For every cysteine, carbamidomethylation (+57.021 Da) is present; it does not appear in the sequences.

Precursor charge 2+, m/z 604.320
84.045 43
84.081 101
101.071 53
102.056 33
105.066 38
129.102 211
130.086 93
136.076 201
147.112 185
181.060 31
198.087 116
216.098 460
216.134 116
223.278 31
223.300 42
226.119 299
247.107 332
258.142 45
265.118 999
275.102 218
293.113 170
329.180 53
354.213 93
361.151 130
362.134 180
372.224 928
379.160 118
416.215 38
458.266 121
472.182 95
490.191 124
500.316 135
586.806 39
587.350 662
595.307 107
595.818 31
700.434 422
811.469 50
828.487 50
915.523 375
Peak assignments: 147.112 -> y1, 372.224 -> y3, 500.316 -> y4, 587.350 -> y5, 700.434 -> y6, 828.487 -> y7, 915.523 -> y8, 458.266 -> y8(2+), 293.113 -> b2, 129.102 -> y1-H2O, 130.086 -> y1-NH3, 258.142 -> y2-NH3, 354.213 -> y3-H2O, 811.469 -> y7-NH3, 275.102 -> b2-H2O, 362.134 -> b3-H2O, 490.191 -> b4-H2O, 102.056 -> a1, 265.118 -> a2, 595.307 -> p-H2O(2+), 198.087 -> internal SQ-H2O, 216.098 -> internal SQ, 216.134 -> internal SK, 226.119 -> internal PQ, 329.180 -> internal SQI, 361.151 -> internal YSQ-H2O, 379.160 -> internal YSQ, 416.215 -> internal SQIS, 84.045 -> Imm-E-H2O, 84.081 -> Imm-K-NH3, 101.071 -> Imm-Q, 136.076 -> Imm-Y
Shortlist:
1. EYSQISKPQK [confident, 99%]
Modified residues: none; Matched intensity: 92%; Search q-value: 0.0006; Protein's organism: Verticillium dahliae

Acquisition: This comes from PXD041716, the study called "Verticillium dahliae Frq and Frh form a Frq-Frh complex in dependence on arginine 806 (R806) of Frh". The sample comes from Verticillium dahliae JR2. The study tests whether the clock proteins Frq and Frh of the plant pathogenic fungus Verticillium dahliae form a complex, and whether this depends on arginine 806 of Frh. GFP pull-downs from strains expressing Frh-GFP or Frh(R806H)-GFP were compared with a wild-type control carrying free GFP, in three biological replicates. Sample conditions: strain: JR2; material: mycelium; medium: simulated xylem medium; time: 2 days; extract: GFP pull-down eluate. Protease: trypsin. Data were collected on Q Exactive HF. Fragment peaks have been charge-reduced to 1+ wherever their charge could be determined.